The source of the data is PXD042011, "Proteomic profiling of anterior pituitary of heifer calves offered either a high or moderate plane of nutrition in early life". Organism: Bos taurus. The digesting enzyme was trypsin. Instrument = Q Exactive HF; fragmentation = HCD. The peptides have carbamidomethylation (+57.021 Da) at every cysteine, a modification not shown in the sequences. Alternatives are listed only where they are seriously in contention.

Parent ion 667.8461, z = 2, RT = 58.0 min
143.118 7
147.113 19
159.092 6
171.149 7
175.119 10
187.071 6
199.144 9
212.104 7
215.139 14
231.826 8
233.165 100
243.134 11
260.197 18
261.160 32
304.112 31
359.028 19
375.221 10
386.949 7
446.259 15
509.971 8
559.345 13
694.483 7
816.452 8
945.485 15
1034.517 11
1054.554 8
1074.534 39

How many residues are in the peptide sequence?
Length: 11 residues.

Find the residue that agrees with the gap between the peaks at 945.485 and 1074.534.
Observed 129.049, residue mass 129.043, matched to glutamate (E).

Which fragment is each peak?
147.113 is y1, 187.071 is int(AD), 215.139 is int(LE-CO), 233.165 is a2, 243.134 is int(LE), 260.197 is y2, 261.160 is b2, 375.221 is y3, 446.259 is y4, 559.345 is y5, 816.452 is y7, 945.485 is y8, 1074.534 is y9

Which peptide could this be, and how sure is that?
FLEEQEIADLK
Probability: 99%
Alternatives: none found

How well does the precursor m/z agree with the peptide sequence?
theoretical_mz=667.8456; error=+0.8 ppm.